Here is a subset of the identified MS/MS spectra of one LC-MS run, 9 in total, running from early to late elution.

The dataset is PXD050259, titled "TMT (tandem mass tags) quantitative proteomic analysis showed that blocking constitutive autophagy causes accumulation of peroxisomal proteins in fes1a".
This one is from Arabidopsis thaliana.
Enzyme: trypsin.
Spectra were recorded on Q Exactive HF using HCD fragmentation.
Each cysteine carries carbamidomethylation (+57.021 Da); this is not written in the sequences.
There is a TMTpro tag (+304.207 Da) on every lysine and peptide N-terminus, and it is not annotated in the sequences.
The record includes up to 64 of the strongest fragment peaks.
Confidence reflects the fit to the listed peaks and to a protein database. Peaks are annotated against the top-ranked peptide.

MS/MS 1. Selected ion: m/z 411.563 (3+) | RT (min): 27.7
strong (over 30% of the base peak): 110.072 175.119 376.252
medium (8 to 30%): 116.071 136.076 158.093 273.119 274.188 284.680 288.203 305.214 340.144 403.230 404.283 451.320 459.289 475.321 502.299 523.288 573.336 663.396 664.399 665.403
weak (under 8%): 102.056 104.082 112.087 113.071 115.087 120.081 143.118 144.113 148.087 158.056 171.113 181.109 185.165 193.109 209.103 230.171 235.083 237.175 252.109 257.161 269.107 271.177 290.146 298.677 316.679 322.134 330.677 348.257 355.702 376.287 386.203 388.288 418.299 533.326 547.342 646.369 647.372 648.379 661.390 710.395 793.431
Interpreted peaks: y1 (175.119) | y2 (290.146) | y3 (403.230) | y4 (502.299) | y5 (573.336) | y6 (710.395) | y6^2 (355.702) | b1 (376.252) | b2 (523.288) | b3^2 (330.677) | y1-NH3 (158.093) | y2-NH3 (273.119) | y3-NH3 (386.203) | y7-CH4SO (793.431) | b2-CH4SO (459.289) | a1 (348.257) | int(AV-CO) (143.118) | int(AV) (171.113) | int(HA-CO) (181.109) | int(HA) (209.103) | immonium H (110.072) | immonium R-NH3 (112.087) | cleaved tag (305.214)
Candidate: AM[Oxidation]HAVIDR
Confidence: 99%

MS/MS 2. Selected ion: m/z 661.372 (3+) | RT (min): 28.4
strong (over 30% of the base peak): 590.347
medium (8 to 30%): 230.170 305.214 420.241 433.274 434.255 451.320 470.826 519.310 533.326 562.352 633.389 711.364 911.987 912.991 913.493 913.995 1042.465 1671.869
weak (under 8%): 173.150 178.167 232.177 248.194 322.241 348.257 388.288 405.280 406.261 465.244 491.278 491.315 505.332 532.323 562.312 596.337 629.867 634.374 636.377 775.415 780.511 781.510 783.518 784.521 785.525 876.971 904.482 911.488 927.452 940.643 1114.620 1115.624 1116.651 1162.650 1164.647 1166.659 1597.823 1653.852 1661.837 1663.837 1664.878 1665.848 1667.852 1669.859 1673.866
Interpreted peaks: y1 (451.320) | y3 (940.643) | y3^2 (470.826) | y6^2 (636.377) | y8^2 (775.415) | b1 (433.274) | b2 (596.337) | b3 (711.364) | b6 (1042.465) | a1 (405.280) | cleaved tag (305.214)
Candidate: QYDSEDGKK
Confidence: 99%

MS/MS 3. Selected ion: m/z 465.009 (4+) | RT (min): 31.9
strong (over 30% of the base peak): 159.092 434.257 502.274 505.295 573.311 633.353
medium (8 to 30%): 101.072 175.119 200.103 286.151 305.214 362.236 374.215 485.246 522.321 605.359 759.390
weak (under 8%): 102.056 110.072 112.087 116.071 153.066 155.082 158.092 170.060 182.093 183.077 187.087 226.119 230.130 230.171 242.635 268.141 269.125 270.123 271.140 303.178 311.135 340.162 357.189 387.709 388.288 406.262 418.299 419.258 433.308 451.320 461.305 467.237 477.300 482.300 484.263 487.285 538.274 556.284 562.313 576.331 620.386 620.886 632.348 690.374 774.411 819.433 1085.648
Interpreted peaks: y1 (451.320) | y5^2 (482.300) | y6^2 (562.313) | b1 (362.236) | b2 (461.305) | b3 (576.331) | b4 (633.353) | y8-H2O^2 (632.348) | a2 (433.308) | a4 (605.359) | immonium Q (101.072) | immonium R-NH3 (112.087) | cleaved tag (305.214)
Candidate: GVDGTCDQIRK
Confidence: 90%

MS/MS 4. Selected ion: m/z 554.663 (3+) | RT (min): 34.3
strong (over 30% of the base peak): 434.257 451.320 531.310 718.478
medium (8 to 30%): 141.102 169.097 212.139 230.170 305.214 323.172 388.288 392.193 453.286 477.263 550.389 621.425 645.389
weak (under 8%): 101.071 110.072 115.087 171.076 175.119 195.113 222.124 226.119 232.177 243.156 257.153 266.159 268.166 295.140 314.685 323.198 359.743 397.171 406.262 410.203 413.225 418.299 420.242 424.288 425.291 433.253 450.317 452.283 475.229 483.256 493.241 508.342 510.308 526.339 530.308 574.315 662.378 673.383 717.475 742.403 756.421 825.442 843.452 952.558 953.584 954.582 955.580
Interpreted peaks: y1 (451.320) | y2 (550.389) | y3 (621.425) | y4 (718.478) | y4^2 (359.743) | b1 (434.257) | b2 (531.310) | b4 (756.421) | b5 (843.452) | b5-H2O (825.442) | a1 (406.262) | int(PA-CO) (141.102) | int(PA) (169.097) | int(PP) (195.113) | int(PQ) (226.119) | int(PAV) (268.166) | int(PPQ) (323.172) | int(PPQS) (410.203) | immonium Q (101.071) | cleaved tag (305.214)
Candidate: EPPQSTPAVK
Confidence: 99%

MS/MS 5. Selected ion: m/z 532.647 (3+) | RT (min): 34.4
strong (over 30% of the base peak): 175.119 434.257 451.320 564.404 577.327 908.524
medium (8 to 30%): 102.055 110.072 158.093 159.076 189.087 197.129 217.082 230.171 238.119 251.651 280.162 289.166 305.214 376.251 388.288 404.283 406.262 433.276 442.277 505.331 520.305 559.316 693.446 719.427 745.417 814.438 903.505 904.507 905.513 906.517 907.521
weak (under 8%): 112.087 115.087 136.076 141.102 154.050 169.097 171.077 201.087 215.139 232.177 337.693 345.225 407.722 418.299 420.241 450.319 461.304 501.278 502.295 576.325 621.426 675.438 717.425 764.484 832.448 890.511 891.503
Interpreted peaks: y1 (451.320) | y2 (564.404) | y3 (693.446) | y4 (764.484) | b1 (433.276) | b2 (520.305) | b3 (577.327) | b5 (745.417) | b6 (832.448) | y3-H2O (675.438) | b2-H2O (502.295) | b3-H2O (559.316) | b6-H2O (814.438) | a5 (717.425) | immonium E (102.055) | cleaved tag (305.214)
Candidate: QSGPASAEIK
Confidence: 99%

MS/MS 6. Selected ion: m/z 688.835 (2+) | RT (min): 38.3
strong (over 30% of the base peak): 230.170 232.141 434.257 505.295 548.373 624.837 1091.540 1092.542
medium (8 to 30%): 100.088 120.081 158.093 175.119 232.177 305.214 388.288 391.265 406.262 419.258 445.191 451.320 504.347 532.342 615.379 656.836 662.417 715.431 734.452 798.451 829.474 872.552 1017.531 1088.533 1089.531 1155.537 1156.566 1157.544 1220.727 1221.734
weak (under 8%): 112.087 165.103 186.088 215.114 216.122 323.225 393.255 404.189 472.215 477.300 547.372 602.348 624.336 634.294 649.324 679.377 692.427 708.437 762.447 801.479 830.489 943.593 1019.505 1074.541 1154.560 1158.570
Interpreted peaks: y1 (175.119) | y2 (232.141) | y4 (404.189) | b1 (419.258) | b2 (532.342) | b3 (679.377) | y1-NH3 (158.093) | y2-NH3 (215.114) | y6-CH4SO (634.294) | b3-CH4SO (615.379) | b4-CH4SO (762.447) | a1 (391.265) | a2 (504.347) | parent-CH4SO^2 (656.836) | immonium R-NH3 (112.087) | immonium F (120.081) | cleaved tag (305.214)
Candidate: NIM[Oxidation]FM[Oxidation]GDGR
Confidence: 99%

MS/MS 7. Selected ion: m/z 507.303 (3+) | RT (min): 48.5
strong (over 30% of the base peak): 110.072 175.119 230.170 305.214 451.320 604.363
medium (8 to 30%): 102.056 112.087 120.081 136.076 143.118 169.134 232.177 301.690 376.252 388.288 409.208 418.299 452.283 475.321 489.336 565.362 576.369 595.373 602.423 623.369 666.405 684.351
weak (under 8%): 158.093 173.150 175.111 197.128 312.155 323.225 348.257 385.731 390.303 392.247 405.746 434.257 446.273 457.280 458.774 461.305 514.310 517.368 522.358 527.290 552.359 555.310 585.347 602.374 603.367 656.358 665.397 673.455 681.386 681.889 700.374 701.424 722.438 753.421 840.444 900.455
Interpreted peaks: y1 (451.320) | y3 (623.369) | y4 (722.438) | y6^2 (458.774) | b1 (418.299) | b2 (475.321) | b3 (604.363) | a1 (390.303) | a3 (576.369) | int(PVD) (312.155) | int(PPVD) (409.208) | immonium E (102.056) | cleaved tag (305.214)
Candidate: LGEPPVDGK
Confidence: 95%

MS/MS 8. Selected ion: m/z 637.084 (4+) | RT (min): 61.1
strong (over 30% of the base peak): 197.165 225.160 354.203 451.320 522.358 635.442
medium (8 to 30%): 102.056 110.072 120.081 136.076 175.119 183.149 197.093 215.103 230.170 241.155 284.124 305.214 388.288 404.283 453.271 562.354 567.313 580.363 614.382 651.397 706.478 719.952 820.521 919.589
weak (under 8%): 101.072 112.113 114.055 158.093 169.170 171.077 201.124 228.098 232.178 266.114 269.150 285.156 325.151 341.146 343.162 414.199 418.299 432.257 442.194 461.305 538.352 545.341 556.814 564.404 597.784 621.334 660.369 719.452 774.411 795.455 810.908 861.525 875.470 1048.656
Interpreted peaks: y1 (175.119) | y4 (432.257) | y5 (545.341) | y6 (660.369) | y7 (774.411) | b5 (861.525) | b7^2 (556.814) | b8^2 (621.334) | y1-NH3 (158.093) | immonium E (102.056) | immonium H (110.072) | cleaved tag (305.214)
Candidate: AICIVHNETATGVTNDISAVR
Confidence: 90%

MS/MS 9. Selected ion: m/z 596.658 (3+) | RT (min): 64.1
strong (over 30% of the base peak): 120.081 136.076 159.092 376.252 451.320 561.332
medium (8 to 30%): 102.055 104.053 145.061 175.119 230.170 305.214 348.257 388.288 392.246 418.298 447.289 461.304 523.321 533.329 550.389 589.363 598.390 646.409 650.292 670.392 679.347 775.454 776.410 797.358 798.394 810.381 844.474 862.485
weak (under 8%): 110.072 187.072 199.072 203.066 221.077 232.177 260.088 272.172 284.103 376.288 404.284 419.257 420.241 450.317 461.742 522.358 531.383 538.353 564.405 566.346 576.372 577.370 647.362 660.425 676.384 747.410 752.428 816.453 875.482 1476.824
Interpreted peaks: y1 (451.320) | y2 (550.389) | b1 (376.252) | b2 (447.289) | b3 (561.332) | b4 (747.410) | a1 (348.257) | immonium F (120.081) | immonium W (159.092) | cleaved tag (305.214)
Candidate: AANWNDDFVK
Confidence: 98%
Probable co-eluting peptide: SPTGEVIFGGETMR (3+), giving y1 (175.119) | y6 (650.292) | b5 (776.410) | y7 (797.358) | b6 (875.482)